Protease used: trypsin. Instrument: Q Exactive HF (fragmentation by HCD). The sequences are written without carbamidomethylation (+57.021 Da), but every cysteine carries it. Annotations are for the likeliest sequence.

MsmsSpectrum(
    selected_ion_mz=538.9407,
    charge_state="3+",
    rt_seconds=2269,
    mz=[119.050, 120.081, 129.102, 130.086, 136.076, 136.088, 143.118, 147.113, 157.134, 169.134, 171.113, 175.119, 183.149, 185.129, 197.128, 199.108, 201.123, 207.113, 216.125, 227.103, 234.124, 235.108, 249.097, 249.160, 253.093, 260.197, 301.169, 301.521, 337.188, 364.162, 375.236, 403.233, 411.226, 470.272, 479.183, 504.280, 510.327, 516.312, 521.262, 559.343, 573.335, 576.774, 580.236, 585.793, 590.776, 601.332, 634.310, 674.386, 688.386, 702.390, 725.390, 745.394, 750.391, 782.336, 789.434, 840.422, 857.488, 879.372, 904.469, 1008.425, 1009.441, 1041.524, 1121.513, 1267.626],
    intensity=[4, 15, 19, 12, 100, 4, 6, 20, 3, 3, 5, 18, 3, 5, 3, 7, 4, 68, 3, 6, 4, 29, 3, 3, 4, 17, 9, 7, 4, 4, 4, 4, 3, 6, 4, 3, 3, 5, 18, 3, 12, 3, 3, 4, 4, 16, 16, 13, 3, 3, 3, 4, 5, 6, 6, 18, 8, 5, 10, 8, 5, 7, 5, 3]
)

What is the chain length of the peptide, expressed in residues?
Number of residues: 14.

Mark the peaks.
147.113 y1 +K | 260.197 y2 +I | 559.343 y5 +GLE | 688.386 y6 +E | 789.434 y7 +T | 904.469 y8 +D | 1041.524 y9 +H | 521.262 y9 2+ | 585.793 y10 2+ +E | 1267.626 y11 +P | 634.310 y11 2+ | 235.108 b2 +AY | 129.102 y1-H2O | 130.086 y1-NH3 | 576.774 y10-H2O 2+ | 207.113 a2 | 143.118 int GL-CO | 171.113 int GL | 199.108 int PE-CO | 227.103 int PE | 253.093 int HD | 364.162 int PEH | 580.236 int PEHDT | 136.076 Imm-Y

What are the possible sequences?
1) AYLPEHDTEGLEIK 99%
Probable second peptide in the scan: LRAEPSADVTGLVER (3+), giving 175.119 y1 | 470.272 b4 | 516.312 y4 | 573.335 y5 | 674.386 y6 | 725.390 b7 | 840.422 b8